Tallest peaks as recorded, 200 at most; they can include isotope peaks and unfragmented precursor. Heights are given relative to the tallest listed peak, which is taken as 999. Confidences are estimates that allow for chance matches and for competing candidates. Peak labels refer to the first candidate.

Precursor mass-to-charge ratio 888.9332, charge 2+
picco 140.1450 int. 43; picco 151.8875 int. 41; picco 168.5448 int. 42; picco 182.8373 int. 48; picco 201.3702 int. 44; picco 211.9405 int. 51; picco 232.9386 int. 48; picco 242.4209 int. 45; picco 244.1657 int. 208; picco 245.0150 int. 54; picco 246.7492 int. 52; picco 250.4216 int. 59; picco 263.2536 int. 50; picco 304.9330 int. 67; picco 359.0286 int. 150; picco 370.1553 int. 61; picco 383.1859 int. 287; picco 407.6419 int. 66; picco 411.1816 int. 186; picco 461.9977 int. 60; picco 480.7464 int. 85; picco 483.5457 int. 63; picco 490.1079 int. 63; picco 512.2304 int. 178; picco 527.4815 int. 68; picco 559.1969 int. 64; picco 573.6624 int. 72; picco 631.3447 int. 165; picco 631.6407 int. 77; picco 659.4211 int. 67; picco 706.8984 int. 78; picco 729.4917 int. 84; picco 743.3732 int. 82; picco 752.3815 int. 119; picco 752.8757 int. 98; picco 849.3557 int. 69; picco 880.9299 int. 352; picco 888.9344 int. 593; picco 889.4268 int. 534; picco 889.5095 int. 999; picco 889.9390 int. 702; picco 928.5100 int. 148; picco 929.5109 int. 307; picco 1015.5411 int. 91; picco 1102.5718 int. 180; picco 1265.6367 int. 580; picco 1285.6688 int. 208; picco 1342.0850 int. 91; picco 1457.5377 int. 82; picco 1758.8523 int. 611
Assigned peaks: 244.17 y2, 631.34 y6, 928.51 y9, 1015.54 y10, 1102.57 y11, 1265.64 y12, 752.38 y14^2, 411.18 b4, 512.23 b5, 849.36 b8, 743.37 y14-H2O^2, 383.19 a4, 888.93 precursor^2, 370.16 MHT internal
Peptide call: AAMHTYSSPTVATQSPK
Estimated probability: 99%
Modifications: none; Mass error: +0.3 ppm; Intensity explained: 34%; Bonds covered: 8 of 16; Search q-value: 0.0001; From protein: Probable ATP-dependent RNA helicase DDX20 (Ddx20, Q9JJY4); Position in protein: 458-474; Observed mass: 1775.852 Da

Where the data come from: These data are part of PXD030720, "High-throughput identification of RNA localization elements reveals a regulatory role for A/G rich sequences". Source species: Mus musculus. The sample: material: RNA pull-down eluate from differentiated neuronal cell lysate; extract: desthiobiotinylated RNA affinity purification. Proteins were proteolysed with trypsin. Measurements were performed with Q Exactive HF as the instrument. Fragment m/z values are singly charged equivalents where a charge could be assigned, and as recorded otherwise.